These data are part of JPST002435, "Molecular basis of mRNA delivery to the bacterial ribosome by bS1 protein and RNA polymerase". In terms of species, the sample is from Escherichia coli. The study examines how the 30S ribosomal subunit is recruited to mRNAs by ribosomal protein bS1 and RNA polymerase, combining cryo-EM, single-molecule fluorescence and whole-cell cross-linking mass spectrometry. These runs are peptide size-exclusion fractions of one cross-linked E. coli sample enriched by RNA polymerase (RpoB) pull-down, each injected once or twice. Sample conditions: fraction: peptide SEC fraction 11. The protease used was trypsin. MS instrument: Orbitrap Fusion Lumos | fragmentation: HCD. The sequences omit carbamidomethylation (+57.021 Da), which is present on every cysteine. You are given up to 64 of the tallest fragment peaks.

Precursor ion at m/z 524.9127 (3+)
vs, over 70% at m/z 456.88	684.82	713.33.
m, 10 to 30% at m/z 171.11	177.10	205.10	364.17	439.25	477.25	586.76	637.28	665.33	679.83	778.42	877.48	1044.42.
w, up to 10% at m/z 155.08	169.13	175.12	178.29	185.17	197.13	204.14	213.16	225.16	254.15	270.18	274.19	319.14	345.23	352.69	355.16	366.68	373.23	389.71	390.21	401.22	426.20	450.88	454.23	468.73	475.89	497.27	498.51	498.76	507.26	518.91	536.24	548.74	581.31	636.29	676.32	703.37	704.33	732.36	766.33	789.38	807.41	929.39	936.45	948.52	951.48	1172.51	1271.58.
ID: FGPVKDYECLCGK
How sure: 99%
PTMs: only the fixed ones; Chemical formula: C69H105N17O21S2; Monoisotopic mass: 1571.7112 Da; Intensity explained: 71%; Protein match: DNA-directed RNA polymerase subunit beta' (rpoC, P0A8T8); Position in protein: 62-74; Organism: Escherichia coli; Cleavage: one end was not made by the enzyme; Order not shown by the fragments: G12-K13
Peak labels:
internal GP: 155.08
internal PV-CO: 169.13
a2: 177.10
internal PV: 197.13
y2: 204.14
b2: 205.10
internal GPV: 254.15
y5²⁺: 319.14
y3: 364.17
a4: 373.23
b4: 401.22
y11³⁺: 456.88
b8²⁺: 468.73
y12³⁺: 475.89
y4: 477.25
precursor-H2O³⁺: 518.91
internal KDYE: 536.24
b9²⁺: 548.74
y9²⁺: 586.76
y10²⁺: 636.29
y5: 637.28
y11²⁺: 684.82
y12-H2O²⁺: 704.33
y12²⁺: 713.33
internal PVKDYE: 732.36
y6: 766.33
b7: 807.41
y7: 929.39
b8: 936.45
y8: 1044.42
y9: 1172.51
y10: 1271.58